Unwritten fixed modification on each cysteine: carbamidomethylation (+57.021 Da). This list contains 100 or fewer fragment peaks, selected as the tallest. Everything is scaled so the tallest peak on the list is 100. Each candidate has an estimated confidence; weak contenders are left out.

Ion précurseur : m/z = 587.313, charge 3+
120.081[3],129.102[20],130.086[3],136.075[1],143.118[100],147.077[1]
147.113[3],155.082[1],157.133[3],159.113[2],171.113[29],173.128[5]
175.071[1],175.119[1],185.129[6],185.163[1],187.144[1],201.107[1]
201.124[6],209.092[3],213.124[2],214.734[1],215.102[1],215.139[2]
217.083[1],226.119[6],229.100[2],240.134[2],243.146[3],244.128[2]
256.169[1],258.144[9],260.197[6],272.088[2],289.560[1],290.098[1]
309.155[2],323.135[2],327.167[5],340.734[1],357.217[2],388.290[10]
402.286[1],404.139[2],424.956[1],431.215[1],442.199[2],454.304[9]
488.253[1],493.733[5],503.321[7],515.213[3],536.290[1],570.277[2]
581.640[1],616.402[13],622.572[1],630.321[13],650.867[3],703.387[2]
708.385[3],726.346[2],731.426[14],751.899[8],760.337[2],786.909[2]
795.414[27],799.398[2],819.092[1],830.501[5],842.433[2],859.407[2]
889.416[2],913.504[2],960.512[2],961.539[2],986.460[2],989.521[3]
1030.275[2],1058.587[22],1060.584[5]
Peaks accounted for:
* 147.11 = y1 +K
* 260.20 = y2 +L
* 388.29 = y3 +K
* 503.32 = y4 +D
* 616.40 = y5 +L
* 731.43 = y6 +N[Deamidated]
* 830.50 = y7 +V
* 961.54 = y8 +M
* 1058.59 = y9 +P
* 650.87 = y11²⁺ +NK
* 708.39 = y12²⁺ +D
* 751.90 = y13²⁺ +S
* 795.41 = y14²⁺ +S
* 171.11 = b2 +GL
* 258.14 = b3 +S
* 799.40 = b8
* 129.10 = y1-H2O
* 130.09 = y1-NH3
* 357.22 = y6-H2O²⁺
* 786.91 = y14-NH3²⁺
* 240.13 = b3-H2O
* 327.17 = b4-H2O
* 442.20 = b5-H2O
* 143.12 = a2
* 581.64 = parent-NH3³⁺
* 147.08 = internal SS-CO
* 173.13 = internal LS-CO
* 175.07 = internal SS
* 201.11 = internal PM-CO
* 201.12 = internal LS
* 215.10 = internal VN[Deamidated]
* 229.10 = internal PM
* 243.15 = internal NK
* 244.13 = internal DK
* 272.09 = internal SSD-H2O
* 290.10 = internal SSD
* 404.14 = internal SSDN
Shortlist:
1. GLSSDNKPMVN[Deamidated]LDKLK | confident
Mods: deamidation on N11; Chemical formula: C75H130N20O26S; Cleavages seen: 13 of 15; From protein: SAP domain-containing ribonucleoprotein (SARNP, P82979); Position in protein: 136-151; Protein's organism: Homo sapiens; Measured neutral mass: 1758.917 Da

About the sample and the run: The sample was taken from Homo sapiens. Peptides were produced with trypsin as the protease. Fragmentation: HCD.